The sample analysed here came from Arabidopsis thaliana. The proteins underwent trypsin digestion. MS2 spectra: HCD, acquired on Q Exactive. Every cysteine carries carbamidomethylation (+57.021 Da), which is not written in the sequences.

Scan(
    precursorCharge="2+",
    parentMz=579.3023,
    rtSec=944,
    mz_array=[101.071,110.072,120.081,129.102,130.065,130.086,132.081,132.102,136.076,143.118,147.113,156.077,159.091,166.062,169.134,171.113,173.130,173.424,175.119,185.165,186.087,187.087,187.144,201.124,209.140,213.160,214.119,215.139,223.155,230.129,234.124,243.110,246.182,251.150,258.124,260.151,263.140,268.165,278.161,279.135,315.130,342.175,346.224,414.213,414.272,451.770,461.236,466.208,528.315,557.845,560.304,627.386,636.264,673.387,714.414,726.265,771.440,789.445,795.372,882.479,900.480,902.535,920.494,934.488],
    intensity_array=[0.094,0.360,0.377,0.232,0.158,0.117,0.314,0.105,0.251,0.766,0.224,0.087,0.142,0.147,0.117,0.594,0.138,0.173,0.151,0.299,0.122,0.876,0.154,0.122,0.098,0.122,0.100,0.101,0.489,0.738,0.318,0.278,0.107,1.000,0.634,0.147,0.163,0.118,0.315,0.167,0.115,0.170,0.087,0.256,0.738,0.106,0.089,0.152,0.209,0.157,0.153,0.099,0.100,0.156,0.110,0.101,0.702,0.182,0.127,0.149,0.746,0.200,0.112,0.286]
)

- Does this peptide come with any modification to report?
  Nope.

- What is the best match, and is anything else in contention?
  AWEGSVNPAVK [99%]

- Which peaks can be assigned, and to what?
  y9 = 900.480, a2 = 230.129, y4 = 414.272, y8 = 771.440, b2 = 258.124, y1-18 = 129.102, y1 = 147.113, y5 = 528.315, y9-18 = 882.479, immonium W = 159.091, PAV internal = 268.165, y1-17 = 130.086, y7 = 714.414, y2 = 246.182, y6 = 627.386

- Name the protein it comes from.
  3-ketoacyl-CoA thiolase 2, peroxisomal (PED1, Q56WD9), residues 174 to 184.

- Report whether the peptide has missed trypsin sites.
  No missed sites.